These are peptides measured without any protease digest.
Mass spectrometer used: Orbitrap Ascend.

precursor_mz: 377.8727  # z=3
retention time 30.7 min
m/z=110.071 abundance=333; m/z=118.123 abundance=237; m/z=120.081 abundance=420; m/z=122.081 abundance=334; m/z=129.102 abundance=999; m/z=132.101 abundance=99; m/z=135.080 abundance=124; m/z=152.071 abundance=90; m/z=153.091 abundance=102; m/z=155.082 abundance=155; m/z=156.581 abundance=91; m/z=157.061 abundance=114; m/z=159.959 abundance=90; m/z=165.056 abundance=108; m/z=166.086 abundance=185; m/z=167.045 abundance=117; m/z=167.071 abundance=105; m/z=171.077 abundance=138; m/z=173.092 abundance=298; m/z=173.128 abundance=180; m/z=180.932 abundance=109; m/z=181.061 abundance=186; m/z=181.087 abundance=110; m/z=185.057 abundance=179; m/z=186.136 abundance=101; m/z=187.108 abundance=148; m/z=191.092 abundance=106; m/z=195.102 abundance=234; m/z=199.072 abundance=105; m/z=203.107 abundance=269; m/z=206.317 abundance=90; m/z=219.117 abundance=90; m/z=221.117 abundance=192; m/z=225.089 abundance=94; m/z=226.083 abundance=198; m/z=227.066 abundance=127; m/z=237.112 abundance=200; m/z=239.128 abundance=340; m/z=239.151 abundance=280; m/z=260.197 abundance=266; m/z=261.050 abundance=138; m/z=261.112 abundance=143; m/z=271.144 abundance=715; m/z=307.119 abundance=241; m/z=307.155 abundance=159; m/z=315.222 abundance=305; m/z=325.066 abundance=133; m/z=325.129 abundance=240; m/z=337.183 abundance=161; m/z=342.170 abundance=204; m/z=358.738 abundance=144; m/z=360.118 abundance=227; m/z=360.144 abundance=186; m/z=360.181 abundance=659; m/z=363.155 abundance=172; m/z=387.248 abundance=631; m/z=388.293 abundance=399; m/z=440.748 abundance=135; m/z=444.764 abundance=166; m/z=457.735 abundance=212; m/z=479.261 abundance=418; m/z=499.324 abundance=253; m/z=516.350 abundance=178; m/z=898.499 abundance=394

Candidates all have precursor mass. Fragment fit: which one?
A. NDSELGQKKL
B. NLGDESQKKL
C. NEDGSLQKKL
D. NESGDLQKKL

The answer is C, NEDGSLQKKL. b and y ions matched in the spectrum: 4 for A, 4 for B, 8 for C and 6 for D.

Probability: 99%
Matched peaks:
- y1, 132.10
- y2, 260.20
- y3, 388.29
- y4, 516.35
- y5^2, 315.22
- y6^2, 358.74
- y7^2, 387.25
- y8^2, 444.76
- y3-17^2, 186.14
- y4-17, 499.32
- b2-18, 226.08
- b2-17, 227.07